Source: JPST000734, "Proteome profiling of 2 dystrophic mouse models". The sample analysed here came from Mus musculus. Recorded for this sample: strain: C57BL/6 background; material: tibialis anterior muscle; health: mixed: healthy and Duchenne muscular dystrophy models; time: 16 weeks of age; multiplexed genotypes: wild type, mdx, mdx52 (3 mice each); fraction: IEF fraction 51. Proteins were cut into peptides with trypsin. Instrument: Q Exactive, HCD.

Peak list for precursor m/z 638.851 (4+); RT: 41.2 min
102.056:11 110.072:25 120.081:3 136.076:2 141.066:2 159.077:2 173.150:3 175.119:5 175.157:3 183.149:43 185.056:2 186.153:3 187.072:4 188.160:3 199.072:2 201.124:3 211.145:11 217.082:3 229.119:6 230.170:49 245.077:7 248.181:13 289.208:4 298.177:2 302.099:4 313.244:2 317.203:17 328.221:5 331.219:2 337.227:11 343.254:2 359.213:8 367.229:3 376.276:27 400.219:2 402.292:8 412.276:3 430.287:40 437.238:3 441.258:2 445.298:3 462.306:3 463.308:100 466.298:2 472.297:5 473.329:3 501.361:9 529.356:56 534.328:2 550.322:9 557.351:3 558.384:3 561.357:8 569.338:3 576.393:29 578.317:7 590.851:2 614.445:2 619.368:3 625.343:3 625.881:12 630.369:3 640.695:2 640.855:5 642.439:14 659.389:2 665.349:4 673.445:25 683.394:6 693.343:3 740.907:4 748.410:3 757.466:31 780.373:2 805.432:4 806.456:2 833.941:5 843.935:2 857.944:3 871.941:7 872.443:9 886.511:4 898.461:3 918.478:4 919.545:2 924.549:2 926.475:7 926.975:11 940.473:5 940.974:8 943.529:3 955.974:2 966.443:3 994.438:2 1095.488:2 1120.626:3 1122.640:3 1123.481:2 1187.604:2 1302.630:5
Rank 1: (+229.16)-SLVIDEGEDDLGRGGHPLSK(+229.16) (very strong)
PTMs: a TMT 6/10/11-plex tag on the N-terminus and a TMT 6/10/11-plex tag on K20 | Matched intensity: 78% | Protein: Copper chaperone for superoxide dismutase (Ccs, Q9WU84) | Organism: Mus musculus | Order not fixed by the main ion series: G12-R13
Fragment annotation: 376.276 (y_1), 463.308 (y_2), 576.393 (y_3), 673.445 (y_4), 337.227 (y_4²⁺), 924.549 (y_7), 569.338 (y_9²⁺), 625.881 (y_10²⁺), 683.394 (y_11²⁺), 740.907 (y_12²⁺), 805.432 (y_13²⁺), 833.941 (y_14²⁺), 898.461 (y_15²⁺), 955.974 (y_16²⁺), 317.203 (b_1), 430.287 (b_2), 529.356 (b_3), 642.439 (b_4), 757.466 (b_5), 886.511 (b_6), 943.529 (b_7), 1187.604 (b_9), 1302.630 (b_10), 871.941 (b_15²⁺), 940.473 (b_16²⁺), 445.298 (y_2-H2O), 558.384 (y_3-H2O), 328.221 (y_4-H2O²⁺), 412.276 (b_2-H2O), 289.208 (a_1), 402.292 (a_2), 501.361 (a_3), 614.445 (a_4), 159.077 (int. EG-CO), 183.149 (int. PL-CO), 187.072 (int. EG), 201.124 (int. LS), 211.145 (int. PL), 217.082 (int. DE-CO), 229.119 (int. ID), 245.077 (int. DE), 298.177 (int. PLS), 302.099 (int. DEG), 102.056 (imm(E)), 110.072 (imm(H)), 230.170 (intact tag), 872.443 (b_15²⁺ iso1), 940.974 (b_16²⁺ iso1)